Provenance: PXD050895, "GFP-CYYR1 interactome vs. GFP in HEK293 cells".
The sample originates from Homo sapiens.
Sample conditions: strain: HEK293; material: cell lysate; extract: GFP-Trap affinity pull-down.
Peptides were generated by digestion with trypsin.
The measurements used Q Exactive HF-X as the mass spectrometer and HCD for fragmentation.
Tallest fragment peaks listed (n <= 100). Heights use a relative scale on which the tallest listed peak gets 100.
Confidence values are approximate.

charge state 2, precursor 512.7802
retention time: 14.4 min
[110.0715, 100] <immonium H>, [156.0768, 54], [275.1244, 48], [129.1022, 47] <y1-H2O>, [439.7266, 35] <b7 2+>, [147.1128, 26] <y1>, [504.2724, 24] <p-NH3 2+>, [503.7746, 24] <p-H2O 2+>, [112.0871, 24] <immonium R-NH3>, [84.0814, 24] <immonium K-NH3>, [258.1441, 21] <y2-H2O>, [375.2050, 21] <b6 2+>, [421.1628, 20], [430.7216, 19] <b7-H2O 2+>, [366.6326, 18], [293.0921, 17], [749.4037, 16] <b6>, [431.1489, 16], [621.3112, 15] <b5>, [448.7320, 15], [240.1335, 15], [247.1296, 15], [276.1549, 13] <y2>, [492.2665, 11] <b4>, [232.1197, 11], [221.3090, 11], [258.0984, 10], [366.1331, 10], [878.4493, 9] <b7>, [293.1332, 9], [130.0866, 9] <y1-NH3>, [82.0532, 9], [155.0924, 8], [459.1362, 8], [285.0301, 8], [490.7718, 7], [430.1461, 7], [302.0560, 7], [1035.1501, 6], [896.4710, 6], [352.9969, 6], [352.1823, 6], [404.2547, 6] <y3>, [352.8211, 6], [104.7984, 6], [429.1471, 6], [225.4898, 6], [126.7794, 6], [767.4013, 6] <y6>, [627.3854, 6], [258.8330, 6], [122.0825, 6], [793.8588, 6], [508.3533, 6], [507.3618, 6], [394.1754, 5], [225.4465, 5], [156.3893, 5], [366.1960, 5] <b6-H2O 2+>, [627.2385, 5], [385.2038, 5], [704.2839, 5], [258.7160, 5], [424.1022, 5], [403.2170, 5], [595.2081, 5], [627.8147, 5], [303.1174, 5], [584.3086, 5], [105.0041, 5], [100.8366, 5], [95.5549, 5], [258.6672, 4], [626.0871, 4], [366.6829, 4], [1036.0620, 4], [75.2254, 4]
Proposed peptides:
* RTPHEKEK (0.95)
Mods: none
Mass error: -0.3 ppm
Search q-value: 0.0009
Organism: Homo sapiens